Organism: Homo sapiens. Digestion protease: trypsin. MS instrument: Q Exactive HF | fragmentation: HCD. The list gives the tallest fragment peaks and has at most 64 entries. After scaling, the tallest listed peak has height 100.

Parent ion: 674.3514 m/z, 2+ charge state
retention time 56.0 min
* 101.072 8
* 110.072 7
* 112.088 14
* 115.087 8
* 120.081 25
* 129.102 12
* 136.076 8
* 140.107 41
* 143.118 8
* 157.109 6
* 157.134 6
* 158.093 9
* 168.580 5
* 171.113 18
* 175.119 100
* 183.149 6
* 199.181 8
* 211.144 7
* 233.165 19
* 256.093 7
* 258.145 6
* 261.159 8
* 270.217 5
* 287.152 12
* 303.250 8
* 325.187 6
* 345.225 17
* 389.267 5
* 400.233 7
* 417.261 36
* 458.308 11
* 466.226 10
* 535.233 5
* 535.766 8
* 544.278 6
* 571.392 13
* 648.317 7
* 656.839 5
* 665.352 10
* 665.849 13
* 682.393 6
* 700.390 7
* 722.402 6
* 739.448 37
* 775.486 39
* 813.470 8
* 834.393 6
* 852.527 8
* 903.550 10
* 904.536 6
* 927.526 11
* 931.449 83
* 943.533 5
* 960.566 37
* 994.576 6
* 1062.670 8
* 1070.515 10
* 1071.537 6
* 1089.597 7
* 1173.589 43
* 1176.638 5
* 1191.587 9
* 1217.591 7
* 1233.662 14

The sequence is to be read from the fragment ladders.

Taking the precursor at m/z 674.3514 with its charge of 2+, we get a neutral mass of 1346.688 Da.

y series read C-terminus first; origin at water plus a proton (19.018):
y1 175.119: +156.101 = R
y? 535.233: +360.114 = a gap that this step does not resolve
y? 648.317: +113.084 = L/I
y? 834.393: +186.076 = W
y? 931.449: +97.056 = P
What is left from the last y ion to MH+: 416.25 = a gap that this step does not resolve

b ions in order from the N-terminus, measured from a proton (1.007):
b2 261.159: +260.152 = possibly F + L/I
b3 417.261: +156.102 = R
b5 700.390: +283.129 = possibly P + W
b6 813.470: +113.080 = L/I
b7 927.526: +114.056 = N
b9 1173.589: +246.063 = possibly D + M
Step from the final b ion to the whole peptide (MH+ - H2O): 156.10 = R

That gives [260.152]RPWLN[246.063]R; these steps do not settle the rest. Read L as L or I.

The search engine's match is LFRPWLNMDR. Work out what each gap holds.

- LF: calculated 260.152, observed 260.152
- MD: calculated 246.067, observed 246.063
Whole peptide: calculated 1346.692 Da, measured 1346.688.

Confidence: very strong, 99%
Fragment annotation: 112.088 imm R-NH3; 120.081 imm F; 157.109 y1-H2O; 158.093 y1-NH3; 175.119 y1; 233.165 a2; 261.159 b2; 389.267 a3; 400.233 b3-NH3; 417.261 b3; 466.226 y7^2; 535.233 y4; 535.766 y8-NH3^2; 544.278 y8^2; 648.317 y5; 665.352 parent-H2O^2; 665.849 parent-NH3^2; 682.393 b5-H2O; 700.390 b5; 813.470 b6; 834.393 y6; 927.526 b7; 931.449 y7; 1070.515 y8-NH3; 1173.589 b9; 1217.591 y9-NH3